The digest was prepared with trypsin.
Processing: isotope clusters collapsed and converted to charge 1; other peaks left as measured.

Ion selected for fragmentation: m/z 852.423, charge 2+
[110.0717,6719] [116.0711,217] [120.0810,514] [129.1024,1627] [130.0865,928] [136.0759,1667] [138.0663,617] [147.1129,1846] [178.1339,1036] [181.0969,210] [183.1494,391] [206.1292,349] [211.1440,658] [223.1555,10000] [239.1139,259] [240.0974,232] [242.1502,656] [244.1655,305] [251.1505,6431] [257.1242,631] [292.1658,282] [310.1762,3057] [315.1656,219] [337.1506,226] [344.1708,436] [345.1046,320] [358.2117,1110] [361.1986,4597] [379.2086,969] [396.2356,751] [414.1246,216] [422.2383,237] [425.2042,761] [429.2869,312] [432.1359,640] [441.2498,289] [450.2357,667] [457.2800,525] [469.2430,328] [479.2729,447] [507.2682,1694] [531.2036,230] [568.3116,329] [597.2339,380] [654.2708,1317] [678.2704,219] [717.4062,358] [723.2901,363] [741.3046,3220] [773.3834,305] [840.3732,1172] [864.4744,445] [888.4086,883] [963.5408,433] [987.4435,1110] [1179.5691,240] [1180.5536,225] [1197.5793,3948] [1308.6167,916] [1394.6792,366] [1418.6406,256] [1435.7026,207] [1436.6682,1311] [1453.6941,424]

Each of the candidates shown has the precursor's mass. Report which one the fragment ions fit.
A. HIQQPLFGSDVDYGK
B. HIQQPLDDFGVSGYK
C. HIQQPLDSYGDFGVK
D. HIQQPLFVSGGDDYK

Which one? D, HIQQPLFVSGGDDYK.

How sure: 99%
Annotation:
223.16,a2
110.07,H immonium
251.15,b2
361.20,b3-18
1197.58,y11
741.30,y7
310.18,y2
147.11,y1
507.27,b4
136.08,Y immonium
129.10,y1-18
654.27,y6
1436.67,y13-17
840.37,y8
358.21,internal-PLF
987.44,y9
379.21,b3
130.09,y1-17
1308.62,y12-17
425.20,y3
211.14,internal-PL
242.15,internal-IQ
257.12,internal-QQ
457.28,internal-PLFV
120.08,F immonium
479.27,a4
864.47,b7
963.54,b8
1453.69,y13
183.15,internal-PL-28
1394.68,b13
723.29,y7-18
717.41,b6
345.10,internal-GGDD
292.17,y2-18
1179.57,y11-18
1180.55,y11-17